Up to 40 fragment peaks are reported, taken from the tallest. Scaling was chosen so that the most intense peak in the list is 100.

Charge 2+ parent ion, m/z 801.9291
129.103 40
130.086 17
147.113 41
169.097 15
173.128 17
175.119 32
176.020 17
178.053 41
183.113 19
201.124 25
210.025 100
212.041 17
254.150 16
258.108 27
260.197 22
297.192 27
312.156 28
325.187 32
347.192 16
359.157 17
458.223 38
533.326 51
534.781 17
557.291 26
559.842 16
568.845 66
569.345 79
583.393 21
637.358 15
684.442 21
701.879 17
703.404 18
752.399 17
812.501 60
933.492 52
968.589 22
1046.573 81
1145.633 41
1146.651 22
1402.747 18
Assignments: 147.113 -> y1 +K | 260.197 -> y2 +L | 703.404 -> y6 | 933.492 -> y8 +TE | 1046.573 -> y9 +L | 1145.633 -> y10 +V | 637.358 -> y11++ +Q | 1402.747 -> y12 +E | 701.879 -> y12++ | 752.399 -> y13++ +T | 201.124 -> b2 +VT | 458.223 -> b4 +EQ | 557.291 -> b5 +V | 129.103 -> y1-H2O | 130.086 -> y1-NH3 | 183.113 -> b2-H2O | 312.156 -> b3-H2O | 173.128 -> a2 | 359.157 -> int TEQ
Top candidate: VTEQVLTEKEGELK [firm, 99%]
Modified residues: none
Molecular formula: C69H119N17O26
Precursor mass error: -4.7 ppm
Intensity explained: 43%
Residues the ladder does not order: T7-E8, K9-E12

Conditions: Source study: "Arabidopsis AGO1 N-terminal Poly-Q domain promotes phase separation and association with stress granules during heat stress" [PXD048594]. The sample was sourced from Arabidopsis thaliana. Experimental condition: material: seedlings, GFP immunoprecipitate. The digest was prepared with trypsin. Mass spectrometer used: Q Exactive Plus.